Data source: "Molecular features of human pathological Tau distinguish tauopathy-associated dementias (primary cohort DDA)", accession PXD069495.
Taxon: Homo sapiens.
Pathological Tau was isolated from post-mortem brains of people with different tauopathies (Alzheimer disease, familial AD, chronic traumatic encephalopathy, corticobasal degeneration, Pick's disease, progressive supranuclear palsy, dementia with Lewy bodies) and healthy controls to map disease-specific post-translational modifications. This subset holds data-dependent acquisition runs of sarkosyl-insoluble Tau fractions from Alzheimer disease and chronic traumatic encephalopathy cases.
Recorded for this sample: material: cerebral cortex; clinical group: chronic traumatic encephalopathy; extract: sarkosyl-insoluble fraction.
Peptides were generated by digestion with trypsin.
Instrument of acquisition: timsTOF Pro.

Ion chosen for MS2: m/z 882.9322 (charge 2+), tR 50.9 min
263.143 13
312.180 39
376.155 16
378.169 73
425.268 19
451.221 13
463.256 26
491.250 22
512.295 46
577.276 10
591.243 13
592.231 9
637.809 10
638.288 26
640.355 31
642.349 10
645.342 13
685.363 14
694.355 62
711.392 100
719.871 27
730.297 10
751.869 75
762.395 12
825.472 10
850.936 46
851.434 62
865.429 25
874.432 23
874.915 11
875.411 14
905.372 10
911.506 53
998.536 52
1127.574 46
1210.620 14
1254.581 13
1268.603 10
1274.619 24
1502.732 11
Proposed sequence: YVDLM[Oxidation]ESSIAQSIHR (99%)
Chemical formula: C75H121N21O26S; Calculated mass: 1763.8512 Da; Error: -0.8 ppm; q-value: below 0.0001; Precursor neutral mass: 1763.850 Da; Order not shown by the fragments: Y1-V2, S8-I9, H14-R15
Matched peaks: 263.143 b2, 312.180 y2, 376.155 int. DLM[Oxidation], 378.169 b3, 425.268 y3, 463.256 a4, 491.250 b4, 512.295 y4, 637.809 y11++, 638.288 b5, 640.355 y5, 694.355 y12++, 711.392 y6, 719.871 y13-CH4SO++, 751.869 y13++, 850.936 prec-CH4SO++, 851.434 prec-CH4SO++ 13C, 874.432 prec-NH3++, 911.506 y8, 998.536 y9, 1127.574 y10, 1210.620 y11-CH4SO, 1274.619 y11, 1502.732 y13